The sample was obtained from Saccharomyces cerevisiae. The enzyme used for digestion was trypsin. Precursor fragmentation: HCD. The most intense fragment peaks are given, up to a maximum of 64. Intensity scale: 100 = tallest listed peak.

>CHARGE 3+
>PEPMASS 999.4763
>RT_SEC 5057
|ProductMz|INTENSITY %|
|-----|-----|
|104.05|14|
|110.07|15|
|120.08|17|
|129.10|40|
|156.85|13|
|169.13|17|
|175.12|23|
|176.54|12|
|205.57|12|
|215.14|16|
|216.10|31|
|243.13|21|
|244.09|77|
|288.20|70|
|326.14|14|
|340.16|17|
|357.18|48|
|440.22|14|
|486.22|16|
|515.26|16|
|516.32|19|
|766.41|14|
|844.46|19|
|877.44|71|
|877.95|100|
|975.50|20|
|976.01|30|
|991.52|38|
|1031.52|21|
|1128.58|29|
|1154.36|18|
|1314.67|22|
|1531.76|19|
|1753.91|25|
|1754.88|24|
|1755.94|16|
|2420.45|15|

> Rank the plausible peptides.
1) NELEADDMEPVPLNDWHFNVDLDIR (90%)

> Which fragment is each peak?
m/z 104.05: M immonium
m/z 110.07: H immonium
m/z 120.08: F immonium
m/z 175.12: y_1
m/z 215.14: internal-EL-CO
m/z 216.10: a_2
m/z 243.13: internal-EL
m/z 244.09: b_2
m/z 288.20: y_2
m/z 340.16: b_3-NH3
m/z 357.18: b_3
m/z 440.22: internal-PLND
m/z 486.22: b_4
m/z 516.32: y_4
m/z 844.46: y_7
m/z 877.44: y_14 2+
m/z 975.50: y_16 2+
m/z 976.01: y_16 2+ 13C
m/z 991.52: y_8
m/z 1031.52: y_17-NH3 2+
m/z 1128.58: y_9
m/z 1314.67: y_10

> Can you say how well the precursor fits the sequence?
Referenced to the computed m/z of 999.4625, the error is +13.8 ppm.

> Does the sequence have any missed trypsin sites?
No site was missed.